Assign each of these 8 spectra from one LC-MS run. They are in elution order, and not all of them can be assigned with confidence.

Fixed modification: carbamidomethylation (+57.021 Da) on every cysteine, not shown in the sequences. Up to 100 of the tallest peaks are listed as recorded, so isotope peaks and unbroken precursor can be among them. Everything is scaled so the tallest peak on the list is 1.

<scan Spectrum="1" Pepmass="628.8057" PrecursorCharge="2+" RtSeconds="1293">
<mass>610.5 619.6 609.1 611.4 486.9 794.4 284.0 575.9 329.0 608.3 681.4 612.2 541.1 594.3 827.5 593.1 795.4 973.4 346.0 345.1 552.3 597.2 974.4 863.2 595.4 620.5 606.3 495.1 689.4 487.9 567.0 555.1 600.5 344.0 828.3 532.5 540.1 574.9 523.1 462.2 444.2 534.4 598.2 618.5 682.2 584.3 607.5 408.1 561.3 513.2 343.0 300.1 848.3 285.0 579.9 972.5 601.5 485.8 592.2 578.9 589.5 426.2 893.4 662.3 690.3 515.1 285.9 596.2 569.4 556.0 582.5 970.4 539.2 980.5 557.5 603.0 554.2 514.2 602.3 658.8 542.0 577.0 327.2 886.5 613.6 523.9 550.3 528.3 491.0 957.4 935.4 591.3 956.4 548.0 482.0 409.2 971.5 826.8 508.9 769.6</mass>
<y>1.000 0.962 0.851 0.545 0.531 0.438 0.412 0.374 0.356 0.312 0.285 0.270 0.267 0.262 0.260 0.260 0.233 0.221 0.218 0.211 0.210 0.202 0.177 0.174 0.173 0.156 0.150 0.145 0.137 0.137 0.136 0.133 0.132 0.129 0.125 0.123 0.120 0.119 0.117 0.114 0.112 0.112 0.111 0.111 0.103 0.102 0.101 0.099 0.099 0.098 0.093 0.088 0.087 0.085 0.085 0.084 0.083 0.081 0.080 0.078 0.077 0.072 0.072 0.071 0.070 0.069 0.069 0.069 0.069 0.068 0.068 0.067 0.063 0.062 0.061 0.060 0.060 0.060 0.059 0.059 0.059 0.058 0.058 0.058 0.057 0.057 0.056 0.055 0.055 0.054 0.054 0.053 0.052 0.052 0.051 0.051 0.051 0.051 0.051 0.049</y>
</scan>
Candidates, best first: {"SSTSVLSGESSSK picked at isotope +1": "very high"}
Modifications: none | Elemental formula: C49H86N14O24 | Calculated monoisotopic mass: 1254.5939 Da
Ions assigned: [(345.1, "b4-H2O+"), (408.1, "y4+"), (444.2, "b5-H2O+"), (462.2, "b5+"), (557.5, "b6-H2O+"), (594.3, "y6+"), (619.6, "precursor-H2O++"), (662.3, "b7+"), (681.4, "y7+"), (682.2, "y7+ M+1"), (794.4, "y8+"), (795.4, "y8+ M+1"), (848.3, "b9+"), (893.4, "y9+"), (935.4, "b10+"), (980.5, "y10+")]

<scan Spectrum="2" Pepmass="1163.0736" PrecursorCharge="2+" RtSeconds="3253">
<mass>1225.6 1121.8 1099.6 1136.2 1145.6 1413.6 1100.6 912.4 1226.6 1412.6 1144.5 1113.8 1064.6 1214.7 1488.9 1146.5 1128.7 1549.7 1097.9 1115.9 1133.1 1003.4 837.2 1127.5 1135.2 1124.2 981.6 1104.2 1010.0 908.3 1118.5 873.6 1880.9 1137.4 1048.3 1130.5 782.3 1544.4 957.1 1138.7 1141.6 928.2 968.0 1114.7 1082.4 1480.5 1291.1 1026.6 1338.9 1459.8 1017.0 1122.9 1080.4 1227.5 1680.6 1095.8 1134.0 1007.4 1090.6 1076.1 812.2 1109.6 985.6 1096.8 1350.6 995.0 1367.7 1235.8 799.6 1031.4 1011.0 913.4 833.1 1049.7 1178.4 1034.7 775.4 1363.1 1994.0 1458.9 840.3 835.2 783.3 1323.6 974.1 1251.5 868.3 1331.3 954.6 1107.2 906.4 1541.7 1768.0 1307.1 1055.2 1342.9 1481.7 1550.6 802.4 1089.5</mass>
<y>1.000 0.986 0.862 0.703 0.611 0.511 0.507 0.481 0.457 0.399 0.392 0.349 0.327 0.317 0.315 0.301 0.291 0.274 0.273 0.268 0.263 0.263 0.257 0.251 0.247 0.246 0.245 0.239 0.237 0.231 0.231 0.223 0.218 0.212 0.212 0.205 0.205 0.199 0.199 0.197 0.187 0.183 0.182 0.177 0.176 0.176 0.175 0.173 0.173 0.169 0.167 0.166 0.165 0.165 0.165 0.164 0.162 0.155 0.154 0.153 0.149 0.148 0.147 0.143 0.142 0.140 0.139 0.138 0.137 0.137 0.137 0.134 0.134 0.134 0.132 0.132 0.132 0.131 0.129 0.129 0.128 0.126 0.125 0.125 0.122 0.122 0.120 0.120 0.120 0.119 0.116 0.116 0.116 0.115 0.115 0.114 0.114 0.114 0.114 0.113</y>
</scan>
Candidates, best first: {"YIIEAANHPTDPEADEILANK picked at isotope +1": "moderate"}
Ions assigned: [(775.4, "b7+"), (802.4, "y7+"), (873.6, "y8+"), (912.4, "b8+"), (913.4, "b8+ M+1"), (968.0, "y18++"), (1099.6, "y10+"), (1100.6, "y10+ M+1"), (1214.7, "y11+"), (1225.6, "b11+"), (1226.6, "b11+ M+1"), (1412.6, "y13+"), (1549.7, "y14+"), (1550.6, "y14+ M+1")]

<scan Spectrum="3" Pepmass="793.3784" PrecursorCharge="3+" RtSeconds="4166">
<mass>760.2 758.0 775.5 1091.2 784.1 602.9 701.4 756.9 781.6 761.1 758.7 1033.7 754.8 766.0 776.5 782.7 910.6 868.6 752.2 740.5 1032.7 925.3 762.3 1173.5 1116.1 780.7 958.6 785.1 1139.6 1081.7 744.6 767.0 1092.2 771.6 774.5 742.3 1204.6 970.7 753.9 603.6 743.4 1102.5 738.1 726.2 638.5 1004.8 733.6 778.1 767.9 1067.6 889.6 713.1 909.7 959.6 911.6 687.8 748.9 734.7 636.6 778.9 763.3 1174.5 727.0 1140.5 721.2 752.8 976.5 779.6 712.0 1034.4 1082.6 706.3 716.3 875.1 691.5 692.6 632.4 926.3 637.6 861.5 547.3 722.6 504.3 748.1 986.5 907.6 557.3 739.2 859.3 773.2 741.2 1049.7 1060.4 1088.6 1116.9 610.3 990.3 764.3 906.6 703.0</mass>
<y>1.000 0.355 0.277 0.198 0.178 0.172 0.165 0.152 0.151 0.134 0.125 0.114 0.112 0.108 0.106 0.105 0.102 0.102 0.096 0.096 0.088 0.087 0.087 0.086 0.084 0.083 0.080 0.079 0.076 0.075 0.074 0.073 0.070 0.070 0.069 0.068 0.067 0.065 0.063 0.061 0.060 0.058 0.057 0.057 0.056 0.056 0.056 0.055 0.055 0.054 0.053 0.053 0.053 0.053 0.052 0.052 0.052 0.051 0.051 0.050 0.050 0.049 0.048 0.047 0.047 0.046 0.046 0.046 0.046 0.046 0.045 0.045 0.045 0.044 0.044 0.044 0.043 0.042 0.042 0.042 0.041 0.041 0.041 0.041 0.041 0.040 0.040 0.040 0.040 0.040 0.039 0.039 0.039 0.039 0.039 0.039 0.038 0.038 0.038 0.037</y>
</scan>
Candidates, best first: {"VPDGCIFTIVSDSCHSGGLLDK picked at isotope +1": "moderate"}
Ions assigned: [(760.2, "y21+++"), (868.6, "y16++"), (925.3, "y17++"), (986.5, "y9+"), (1033.7, "y19++"), (1091.2, "y20++"), (1102.5, "b10+"), (1116.1, "b21++")]

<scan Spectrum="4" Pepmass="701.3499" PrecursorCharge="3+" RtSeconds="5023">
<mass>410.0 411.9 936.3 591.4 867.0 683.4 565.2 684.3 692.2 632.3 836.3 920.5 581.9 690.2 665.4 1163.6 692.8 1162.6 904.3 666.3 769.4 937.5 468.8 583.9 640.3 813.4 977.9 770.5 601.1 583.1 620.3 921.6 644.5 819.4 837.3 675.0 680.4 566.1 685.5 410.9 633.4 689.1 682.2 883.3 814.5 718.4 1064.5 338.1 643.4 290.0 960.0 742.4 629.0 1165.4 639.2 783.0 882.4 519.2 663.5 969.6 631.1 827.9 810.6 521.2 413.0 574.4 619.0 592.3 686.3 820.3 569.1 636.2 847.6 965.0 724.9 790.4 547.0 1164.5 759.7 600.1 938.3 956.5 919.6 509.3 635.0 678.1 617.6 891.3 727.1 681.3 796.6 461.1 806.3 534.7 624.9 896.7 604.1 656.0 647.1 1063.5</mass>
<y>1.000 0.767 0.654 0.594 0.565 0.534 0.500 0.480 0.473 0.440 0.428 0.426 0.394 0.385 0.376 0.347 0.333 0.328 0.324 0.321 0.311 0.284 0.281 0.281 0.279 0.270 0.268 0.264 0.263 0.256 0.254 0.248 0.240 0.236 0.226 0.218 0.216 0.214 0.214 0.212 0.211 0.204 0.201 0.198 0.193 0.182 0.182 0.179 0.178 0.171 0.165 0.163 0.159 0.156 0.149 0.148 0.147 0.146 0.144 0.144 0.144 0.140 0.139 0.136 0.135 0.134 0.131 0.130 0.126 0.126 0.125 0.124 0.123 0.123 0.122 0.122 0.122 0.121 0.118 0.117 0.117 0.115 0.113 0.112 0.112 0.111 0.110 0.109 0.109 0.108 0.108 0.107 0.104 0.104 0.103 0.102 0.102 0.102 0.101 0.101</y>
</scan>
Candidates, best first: no peptide assigned

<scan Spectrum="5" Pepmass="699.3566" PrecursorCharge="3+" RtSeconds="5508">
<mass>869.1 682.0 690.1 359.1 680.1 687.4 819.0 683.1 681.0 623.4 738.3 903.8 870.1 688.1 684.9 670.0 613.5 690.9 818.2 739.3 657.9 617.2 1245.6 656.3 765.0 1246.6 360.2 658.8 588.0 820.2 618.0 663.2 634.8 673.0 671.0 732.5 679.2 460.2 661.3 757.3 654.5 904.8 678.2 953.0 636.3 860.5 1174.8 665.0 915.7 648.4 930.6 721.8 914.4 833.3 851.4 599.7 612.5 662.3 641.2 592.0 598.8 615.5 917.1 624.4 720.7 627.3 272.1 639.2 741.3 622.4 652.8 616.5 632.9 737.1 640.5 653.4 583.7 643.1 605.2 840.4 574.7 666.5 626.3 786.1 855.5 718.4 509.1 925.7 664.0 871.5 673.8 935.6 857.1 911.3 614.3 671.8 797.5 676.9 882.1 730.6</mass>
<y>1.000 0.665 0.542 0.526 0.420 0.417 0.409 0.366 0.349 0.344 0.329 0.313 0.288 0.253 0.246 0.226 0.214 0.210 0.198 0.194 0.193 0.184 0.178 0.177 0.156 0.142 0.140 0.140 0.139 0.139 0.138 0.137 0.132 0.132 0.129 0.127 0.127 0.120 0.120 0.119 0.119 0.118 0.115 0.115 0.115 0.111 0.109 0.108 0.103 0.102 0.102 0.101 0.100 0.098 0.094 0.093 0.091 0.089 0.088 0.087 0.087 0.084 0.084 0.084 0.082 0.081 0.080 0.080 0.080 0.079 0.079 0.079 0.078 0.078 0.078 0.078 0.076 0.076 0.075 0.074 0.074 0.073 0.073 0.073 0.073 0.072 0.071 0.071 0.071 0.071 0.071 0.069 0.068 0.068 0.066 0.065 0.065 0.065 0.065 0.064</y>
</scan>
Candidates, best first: {"LNTDVLEEFLALN[Deamidated]YTSPR": "high"}
Modifications: deamidation on N13 | Elemental formula: C94H146N22O32 | Calculated monoisotopic mass: 2095.0474 Da
Ions assigned: [(272.1, "y2+"), (359.1, "y3+"), (360.2, "y3+ M+1"), (460.2, "y4+"), (588.0, "b10++"), (592.0, "y10++"), (623.4, "b11++ or y5+"), (656.3, "b6+ or y11++"), (680.1, "b12++"), (738.3, "y6+"), (739.3, "y6+ M+1"), (757.3, "a7+"), (819.0, "b14++"), (851.4, "y7+"), (860.5, "b15-H2O++"), (903.8, "b16-H2O++"), (914.4, "b8+"), (1245.6, "b11+"), (1246.6, "b11+ M+1")]

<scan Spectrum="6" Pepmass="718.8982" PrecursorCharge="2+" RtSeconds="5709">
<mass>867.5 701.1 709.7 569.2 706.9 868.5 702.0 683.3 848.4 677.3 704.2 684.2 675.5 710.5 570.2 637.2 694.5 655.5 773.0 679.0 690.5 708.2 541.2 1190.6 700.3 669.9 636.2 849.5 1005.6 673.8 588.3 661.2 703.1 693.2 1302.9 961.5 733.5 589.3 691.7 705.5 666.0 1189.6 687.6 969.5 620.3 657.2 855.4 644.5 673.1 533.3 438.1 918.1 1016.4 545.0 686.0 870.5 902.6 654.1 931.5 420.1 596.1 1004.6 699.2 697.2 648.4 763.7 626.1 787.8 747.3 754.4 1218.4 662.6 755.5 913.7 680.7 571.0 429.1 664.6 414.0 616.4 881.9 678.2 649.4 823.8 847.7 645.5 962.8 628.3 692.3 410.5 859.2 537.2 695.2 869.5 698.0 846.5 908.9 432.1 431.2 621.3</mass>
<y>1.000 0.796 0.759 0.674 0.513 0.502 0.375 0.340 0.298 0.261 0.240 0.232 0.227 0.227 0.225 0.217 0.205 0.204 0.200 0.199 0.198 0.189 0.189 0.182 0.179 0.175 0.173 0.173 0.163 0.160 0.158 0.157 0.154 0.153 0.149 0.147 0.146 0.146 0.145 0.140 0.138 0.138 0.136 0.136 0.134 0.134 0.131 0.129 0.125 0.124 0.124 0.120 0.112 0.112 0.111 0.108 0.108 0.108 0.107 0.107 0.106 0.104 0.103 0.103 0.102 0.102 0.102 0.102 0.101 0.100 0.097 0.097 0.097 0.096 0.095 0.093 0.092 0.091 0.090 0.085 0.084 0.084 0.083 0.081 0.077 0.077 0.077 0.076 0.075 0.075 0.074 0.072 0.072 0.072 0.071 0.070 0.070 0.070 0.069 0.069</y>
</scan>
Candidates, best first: {"FVDLLDTVIAMAK picked at isotope +1": "moderate"}
Ions assigned: [(420.1, "y4+"), (533.3, "y5+"), (588.3, "b5+"), (709.7, "precursor-H2O++"), (733.5, "y7+"), (848.4, "y8+"), (849.5, "y8+ M+1"), (961.5, "y9+"), (1189.6, "y11+")]

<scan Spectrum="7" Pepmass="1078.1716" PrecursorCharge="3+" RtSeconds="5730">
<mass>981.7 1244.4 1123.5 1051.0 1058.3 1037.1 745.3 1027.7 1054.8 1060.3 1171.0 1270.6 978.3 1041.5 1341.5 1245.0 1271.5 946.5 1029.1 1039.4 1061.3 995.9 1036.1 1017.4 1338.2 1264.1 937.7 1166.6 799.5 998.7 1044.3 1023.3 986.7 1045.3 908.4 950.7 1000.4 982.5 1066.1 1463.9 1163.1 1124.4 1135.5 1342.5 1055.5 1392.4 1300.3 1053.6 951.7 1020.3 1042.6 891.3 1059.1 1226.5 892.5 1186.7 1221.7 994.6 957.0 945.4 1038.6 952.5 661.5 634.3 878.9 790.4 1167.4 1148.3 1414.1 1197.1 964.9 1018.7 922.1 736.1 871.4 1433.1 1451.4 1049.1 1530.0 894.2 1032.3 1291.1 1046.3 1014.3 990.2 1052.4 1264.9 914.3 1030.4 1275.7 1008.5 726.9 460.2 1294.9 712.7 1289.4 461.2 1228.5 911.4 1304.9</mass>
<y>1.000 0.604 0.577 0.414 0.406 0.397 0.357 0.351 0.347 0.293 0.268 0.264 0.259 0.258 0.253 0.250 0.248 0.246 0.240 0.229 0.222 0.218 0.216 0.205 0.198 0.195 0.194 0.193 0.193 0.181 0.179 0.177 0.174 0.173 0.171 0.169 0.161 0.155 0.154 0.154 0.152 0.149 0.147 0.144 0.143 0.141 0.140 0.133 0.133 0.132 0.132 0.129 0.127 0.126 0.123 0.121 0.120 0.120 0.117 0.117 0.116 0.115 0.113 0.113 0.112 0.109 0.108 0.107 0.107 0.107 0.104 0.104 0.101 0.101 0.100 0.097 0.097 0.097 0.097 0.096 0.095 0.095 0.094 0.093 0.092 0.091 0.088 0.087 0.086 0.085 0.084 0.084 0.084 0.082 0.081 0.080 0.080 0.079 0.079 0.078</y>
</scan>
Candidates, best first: {"CFVGGLAWATDDNNLQQAFSQYGEILDAK picked at isotope +1": "moderate", "CFVGGLAWATDDNN[Deamidated]LQQAFSQYGEILDAK": "very low"}
Ions assigned, assuming the first: [(634.3, "b6+"), (745.3, "y7+"), (799.5, "y14++"), (891.3, "b8+"), (908.4, "y8+"), (981.7, "b18++"), (1027.7, "y18++"), (1054.8, "b19++"), (1123.5, "y10+"), (1124.4, "y10+ M+1"), (1135.5, "y20++"), (1171.0, "y21++"), (1244.4, "b22++"), (1264.1, "y22++"), (1270.6, "y11+"), (1271.5, "y11+ M+1"), (1341.5, "y12+"), (1342.5, "y12+ M+1")]

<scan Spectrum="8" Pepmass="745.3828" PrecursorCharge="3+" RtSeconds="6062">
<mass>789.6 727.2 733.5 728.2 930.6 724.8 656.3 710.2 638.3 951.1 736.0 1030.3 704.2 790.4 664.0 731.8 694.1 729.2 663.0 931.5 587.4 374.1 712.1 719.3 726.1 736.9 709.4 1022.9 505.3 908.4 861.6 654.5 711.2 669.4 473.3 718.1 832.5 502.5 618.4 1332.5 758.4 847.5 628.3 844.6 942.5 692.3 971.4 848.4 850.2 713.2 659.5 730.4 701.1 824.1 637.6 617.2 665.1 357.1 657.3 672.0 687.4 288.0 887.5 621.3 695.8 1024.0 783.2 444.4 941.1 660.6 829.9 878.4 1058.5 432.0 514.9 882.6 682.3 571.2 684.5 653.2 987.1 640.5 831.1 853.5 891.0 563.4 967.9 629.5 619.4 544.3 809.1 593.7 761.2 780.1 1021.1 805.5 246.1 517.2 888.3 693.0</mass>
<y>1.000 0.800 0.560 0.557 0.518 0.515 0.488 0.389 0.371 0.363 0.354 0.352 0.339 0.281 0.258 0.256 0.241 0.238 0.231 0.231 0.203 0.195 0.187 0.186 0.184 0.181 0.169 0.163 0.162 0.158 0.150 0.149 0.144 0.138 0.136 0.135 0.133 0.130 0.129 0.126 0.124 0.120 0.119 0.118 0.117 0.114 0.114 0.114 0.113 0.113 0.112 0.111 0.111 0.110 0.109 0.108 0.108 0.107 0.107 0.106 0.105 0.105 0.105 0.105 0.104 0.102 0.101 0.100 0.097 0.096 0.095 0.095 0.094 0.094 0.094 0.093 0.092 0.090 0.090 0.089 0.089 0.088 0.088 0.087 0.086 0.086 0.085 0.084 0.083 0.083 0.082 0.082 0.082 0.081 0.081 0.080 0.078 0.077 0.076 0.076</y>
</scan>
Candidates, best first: {"STGSPLIPLLEFMEMNVQAR picked at isotope +1": "very high"}
Modifications: none | Elemental formula: C98H161N25O30S2 | Calculated monoisotopic mass: 2232.1283 Da
Ions assigned: [(374.1, "y3+"), (473.3, "y4+"), (587.4, "y5+"), (638.3, "b7-H2O+"), (656.3, "b7+"), (657.3, "b7+ M+1"), (684.5, "y11++"), (694.1, "b13++"), (718.1, "y6+"), (758.4, "b14++"), (789.6, "y13++"), (824.1, "b15++"), (847.5, "y7+"), (930.6, "b17++"), (951.1, "y16++"), (1022.9, "y18++"), (1030.3, "b19++")]

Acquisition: Digestion was done with trypsin. Fragmentation technique: CID. Fragment tolerance: 0.5 m/z.